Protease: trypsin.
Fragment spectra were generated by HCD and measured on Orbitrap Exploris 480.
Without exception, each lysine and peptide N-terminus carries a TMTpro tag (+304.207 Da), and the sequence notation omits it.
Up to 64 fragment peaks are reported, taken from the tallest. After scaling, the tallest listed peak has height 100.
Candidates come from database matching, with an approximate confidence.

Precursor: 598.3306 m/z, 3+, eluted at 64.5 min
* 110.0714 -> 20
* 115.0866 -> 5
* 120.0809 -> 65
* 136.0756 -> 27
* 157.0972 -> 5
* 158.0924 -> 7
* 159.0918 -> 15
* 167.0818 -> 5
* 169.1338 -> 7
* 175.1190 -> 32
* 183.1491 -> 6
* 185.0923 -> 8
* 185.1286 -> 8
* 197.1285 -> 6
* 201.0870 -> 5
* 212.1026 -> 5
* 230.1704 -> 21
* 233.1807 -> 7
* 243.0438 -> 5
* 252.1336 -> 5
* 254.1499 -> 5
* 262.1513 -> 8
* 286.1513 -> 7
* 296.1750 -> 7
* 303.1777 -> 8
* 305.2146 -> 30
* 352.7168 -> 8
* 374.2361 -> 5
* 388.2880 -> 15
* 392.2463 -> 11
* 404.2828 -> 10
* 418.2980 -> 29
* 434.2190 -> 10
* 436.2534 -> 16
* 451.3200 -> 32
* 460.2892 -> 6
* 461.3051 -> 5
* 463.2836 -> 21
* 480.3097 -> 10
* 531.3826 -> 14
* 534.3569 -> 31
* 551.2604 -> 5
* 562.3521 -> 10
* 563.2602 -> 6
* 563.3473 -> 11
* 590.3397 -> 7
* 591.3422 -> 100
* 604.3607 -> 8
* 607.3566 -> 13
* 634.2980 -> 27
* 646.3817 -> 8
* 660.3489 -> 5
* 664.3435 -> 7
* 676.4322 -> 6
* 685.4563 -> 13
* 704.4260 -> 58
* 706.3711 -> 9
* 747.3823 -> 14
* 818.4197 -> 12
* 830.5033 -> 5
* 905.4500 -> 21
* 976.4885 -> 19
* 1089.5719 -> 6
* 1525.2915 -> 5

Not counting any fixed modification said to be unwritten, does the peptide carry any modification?
No, nothing to report.

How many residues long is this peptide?
Its length is 14 residues.

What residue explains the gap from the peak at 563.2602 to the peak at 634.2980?
Gap 71.0378: alanine (A), residue mass 71.0371.

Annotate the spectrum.
175.1190	y(1)
303.1777	y(2)
434.2190	y(3)
563.2602	y(4)
634.2980	y(5)
747.3823	y(6)
818.4197	y(7)
905.4500	y(8)
976.4885	y(9)
1089.5719	y(10)
392.2463	b(1)
463.2836	b(2)
591.3422	b(3)
704.4260	b(4)
158.0924	y(1)-17
286.1513	y(2)-17
563.3473	a(3)
676.4322	a(4)
305.2146	tag ion

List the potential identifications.
SAQILASALAEMQR (confidence 99%)